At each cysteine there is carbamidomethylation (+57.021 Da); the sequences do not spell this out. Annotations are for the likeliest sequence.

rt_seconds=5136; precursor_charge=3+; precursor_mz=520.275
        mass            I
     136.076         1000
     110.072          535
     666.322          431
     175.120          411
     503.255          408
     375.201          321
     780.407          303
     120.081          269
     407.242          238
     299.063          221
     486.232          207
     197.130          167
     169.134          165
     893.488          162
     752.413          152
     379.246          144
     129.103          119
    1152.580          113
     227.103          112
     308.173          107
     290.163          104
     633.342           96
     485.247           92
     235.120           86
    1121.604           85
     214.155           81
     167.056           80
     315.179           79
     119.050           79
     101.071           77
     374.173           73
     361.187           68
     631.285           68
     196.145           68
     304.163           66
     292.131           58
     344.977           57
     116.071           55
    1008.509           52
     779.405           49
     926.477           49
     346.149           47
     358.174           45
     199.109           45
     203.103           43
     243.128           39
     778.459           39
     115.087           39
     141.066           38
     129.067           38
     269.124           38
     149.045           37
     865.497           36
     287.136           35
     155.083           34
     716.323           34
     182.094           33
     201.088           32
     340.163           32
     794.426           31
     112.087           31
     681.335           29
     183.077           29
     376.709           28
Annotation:
* 175.12 = y1
* 304.16 = y2
* 375.20 = y3
* 503.26 = y4
* 666.32 = y5
* 779.41 = y6
* 926.48 = y7
* 1152.58 = y9
* 407.24 = b4
* 633.34 = b6
* 780.41 = b7
* 893.49 = b8
* 287.14 = y2-NH3
* 358.17 = y3-NH3
* 485.25 = y4-H2O
* 486.23 = y4-NH3
* 243.13 = y4-H2O 2+
* 129.10 = a2
* 379.25 = a4
* 752.41 = a7
* 865.50 = a8
* 183.08 = int AE-H2O
* 199.11 = int PE-CO
* 201.09 = int AE
* 227.10 = int PE
* 235.12 = int HP
* 292.13 = int YQ
* 308.17 = int GIH
* 374.17 = int PEF
* 101.07 = immonium Q
* 110.07 = immonium H
* 112.09 = immonium R-NH3
* 120.08 = immonium F
* 136.08 = immonium Y
Leading candidate: VGIHPEFLYQAER
Conf.: 99%
Molecular formula: C72H107N19O20; Monoisotopic mass: 1557.7940 Da; Cleavages seen: 8 of 12; Order not fixed by the main ion series: V1-H4, P5-E6

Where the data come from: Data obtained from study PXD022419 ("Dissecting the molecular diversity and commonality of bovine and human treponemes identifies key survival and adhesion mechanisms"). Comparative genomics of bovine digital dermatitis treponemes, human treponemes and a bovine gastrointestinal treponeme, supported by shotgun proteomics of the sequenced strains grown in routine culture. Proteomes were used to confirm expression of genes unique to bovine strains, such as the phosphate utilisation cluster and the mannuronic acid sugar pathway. Sample details: organism: Treponema sp. T19; material: cell pellet. Peptides were generated by digestion with trypsin. The measurements were made on Q Exactive.